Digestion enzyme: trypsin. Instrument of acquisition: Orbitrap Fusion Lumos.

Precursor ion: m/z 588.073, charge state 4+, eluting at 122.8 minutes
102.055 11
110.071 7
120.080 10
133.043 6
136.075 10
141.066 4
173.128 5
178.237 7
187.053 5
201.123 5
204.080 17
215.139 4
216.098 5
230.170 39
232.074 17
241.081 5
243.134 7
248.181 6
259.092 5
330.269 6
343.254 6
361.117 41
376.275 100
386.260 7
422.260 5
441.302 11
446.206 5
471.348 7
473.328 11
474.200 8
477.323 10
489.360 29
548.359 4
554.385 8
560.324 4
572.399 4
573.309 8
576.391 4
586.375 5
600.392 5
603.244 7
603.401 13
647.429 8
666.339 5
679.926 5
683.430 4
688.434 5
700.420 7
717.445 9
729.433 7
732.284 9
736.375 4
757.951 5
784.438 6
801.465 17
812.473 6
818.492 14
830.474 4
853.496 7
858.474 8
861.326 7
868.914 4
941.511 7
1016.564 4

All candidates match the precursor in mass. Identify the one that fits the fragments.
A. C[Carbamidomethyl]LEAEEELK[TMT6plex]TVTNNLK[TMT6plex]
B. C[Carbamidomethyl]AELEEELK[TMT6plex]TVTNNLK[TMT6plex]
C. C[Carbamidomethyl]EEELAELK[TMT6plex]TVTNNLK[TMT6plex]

Option B, C[Carbamidomethyl]AELEEELK[TMT6plex]TVTNNLK[TMT6plex]. b and y ions matched in the spectrum: 11 for A, 13 for B and 9 for C.

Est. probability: 0.99
Peak labels:
376.275: y1 +K[TMT6plex]
489.360: y2 +L
603.401: y3 +N
717.445: y4 +N
818.492: y5 +T
688.434: y8^2+ +K[TMT6plex]TV
232.074: b2 +C[Carbamidomethyl]A
361.117: b3 +E
474.200: b4 +L
603.244: b5 +E
732.284: b6 +E
861.326: b7 +E
666.339: b9^2+ +LK[TMT6plex]
471.348: y2-H2O
586.375: y3-NH3
700.420: y4-NH3
801.465: y5-NH3
679.926: y8-NH3^2+
133.043: a1
204.080: a2
446.206: a4
173.128: int. TV-CO
201.123: int. TV
215.139: int. EL-CO
216.098: int. TN
241.081: int. EE-H2O
243.134: int. EL
259.092: int. EE
554.385: int. LK[TMT6plex]T-H2O
572.399: int. LK[TMT6plex]T
600.392: int. ELK[TMT6plex]
729.433: int. EELK[TMT6plex]
102.055: Imm-E
230.170: intact tag